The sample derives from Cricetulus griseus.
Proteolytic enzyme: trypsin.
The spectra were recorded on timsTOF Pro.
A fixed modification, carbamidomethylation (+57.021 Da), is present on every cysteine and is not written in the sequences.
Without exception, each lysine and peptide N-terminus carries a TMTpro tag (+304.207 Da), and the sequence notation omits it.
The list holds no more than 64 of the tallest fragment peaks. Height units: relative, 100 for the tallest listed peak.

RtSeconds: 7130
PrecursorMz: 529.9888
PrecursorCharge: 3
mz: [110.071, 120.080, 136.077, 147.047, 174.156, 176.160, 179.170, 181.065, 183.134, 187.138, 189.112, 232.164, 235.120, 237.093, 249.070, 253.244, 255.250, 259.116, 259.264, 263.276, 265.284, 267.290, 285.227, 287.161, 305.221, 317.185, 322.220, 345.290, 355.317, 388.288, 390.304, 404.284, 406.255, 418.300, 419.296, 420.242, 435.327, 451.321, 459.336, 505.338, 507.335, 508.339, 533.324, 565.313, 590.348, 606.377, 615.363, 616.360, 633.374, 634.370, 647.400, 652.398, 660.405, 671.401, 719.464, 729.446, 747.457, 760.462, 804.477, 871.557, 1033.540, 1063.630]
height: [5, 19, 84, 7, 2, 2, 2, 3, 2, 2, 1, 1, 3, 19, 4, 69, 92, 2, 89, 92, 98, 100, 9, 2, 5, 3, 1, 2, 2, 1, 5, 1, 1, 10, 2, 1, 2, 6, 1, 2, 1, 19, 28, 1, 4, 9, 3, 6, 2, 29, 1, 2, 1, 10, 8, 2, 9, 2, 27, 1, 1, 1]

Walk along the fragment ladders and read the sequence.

In neutral form, the 3+ precursor at m/z 529.9888 has a mass of 1586.945 Da.

The y-ion series, read from the C-terminus, with a start of 19.018 (water plus a proton):
y1 451.321: +432.303 = K(+304.21)
y2 508.339: +57.018 = G
y3 671.401: +163.062 = Y
How far from the last y ion to MH+? 916.55 = a gap, not read here

Starting from a proton (1.007), the b series reads from the N-terminus:
b1 418.300: +417.293 = L/I with the terminal +304.21
b2 533.324: +115.024 = D
b3 634.370: +101.046 = T
b4 747.457: +113.087 = L/I
b5 804.477: +57.020 = G

Joining the ladders at b 804.477 and y 671.401: 113.08 = L/I

The match is the peptide IDTLGIYGK. Its calculated mass is 1586.953 Da. The ladders do not distinguish L from I.

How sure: confident
Assigned peaks: y1 = 451.321 | y2 = 508.339 | y3 = 671.401 | b1 = 418.300 | b2 = 533.324 | b3 = 634.370 | b4 = 747.457 | b5 = 804.477 | b3-H2O = 616.360 | b4-H2O = 729.446 | a1 = 390.304 | a2 = 505.338 | a3 = 606.377 | a4 = 719.464 | imm. Y = 136.077